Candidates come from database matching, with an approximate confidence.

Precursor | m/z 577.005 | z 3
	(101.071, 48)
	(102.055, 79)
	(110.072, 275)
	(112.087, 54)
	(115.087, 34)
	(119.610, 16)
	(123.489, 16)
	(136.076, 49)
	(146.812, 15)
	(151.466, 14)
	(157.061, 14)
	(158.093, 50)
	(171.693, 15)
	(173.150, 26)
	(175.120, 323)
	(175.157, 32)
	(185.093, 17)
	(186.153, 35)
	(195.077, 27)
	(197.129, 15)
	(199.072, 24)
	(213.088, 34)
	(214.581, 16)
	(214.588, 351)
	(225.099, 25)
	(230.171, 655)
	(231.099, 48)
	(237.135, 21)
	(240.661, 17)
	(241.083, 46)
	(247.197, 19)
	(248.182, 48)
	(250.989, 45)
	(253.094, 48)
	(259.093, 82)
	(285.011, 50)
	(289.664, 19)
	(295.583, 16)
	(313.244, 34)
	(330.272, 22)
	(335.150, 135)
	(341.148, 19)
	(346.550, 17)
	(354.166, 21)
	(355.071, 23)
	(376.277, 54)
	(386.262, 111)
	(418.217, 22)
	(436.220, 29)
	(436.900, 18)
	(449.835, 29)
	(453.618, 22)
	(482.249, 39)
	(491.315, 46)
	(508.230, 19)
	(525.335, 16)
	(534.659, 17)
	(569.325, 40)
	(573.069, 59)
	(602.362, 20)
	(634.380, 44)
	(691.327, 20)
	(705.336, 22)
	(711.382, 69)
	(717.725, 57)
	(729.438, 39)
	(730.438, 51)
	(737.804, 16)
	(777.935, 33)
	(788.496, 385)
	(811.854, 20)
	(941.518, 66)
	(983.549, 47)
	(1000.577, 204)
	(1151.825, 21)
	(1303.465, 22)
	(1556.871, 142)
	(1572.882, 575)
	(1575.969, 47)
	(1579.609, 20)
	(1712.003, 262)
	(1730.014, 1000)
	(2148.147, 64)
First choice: EELK(tmt)PDQK(tmt)QR [0.55]
Observed mass: 1727.993 Da
Peak annotations:
m/z 101.071: imm(Q)
m/z 102.055: a1
m/z 112.087: imm(R-NH3)
m/z 158.093: y1-NH3
m/z 175.120: y1
m/z 230.171: whole tag
m/z 231.099: a2
m/z 241.083: b2-H2O
m/z 259.093: b2
m/z 341.148: PDQ internal
m/z 354.166: b3-H2O
m/z 729.438: b4
m/z 788.496: y4
m/z 941.518: b6
m/z 983.549: y6-NH3
m/z 1000.577: y6

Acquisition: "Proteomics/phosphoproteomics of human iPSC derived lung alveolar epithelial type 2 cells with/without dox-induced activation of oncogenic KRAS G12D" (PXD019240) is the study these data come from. Organism of origin: Homo sapiens. Experimental condition: strain: iPSC line with NKX2-1 GFP and SFTPC tdTomato reporters; material: iPSC-derived alveolar epithelial type 2 cells; genotype: doxycycline-inducible KRAS G12D in AAVS1; extract: whole proteome; tmt mix: doxycycline vs vehicle. The digest was prepared with trypsin. Instrument: Q Exactive HF-X. Multiply charged fragments may be listed at their singly charged m/z, since the data were charge-deconvoluted.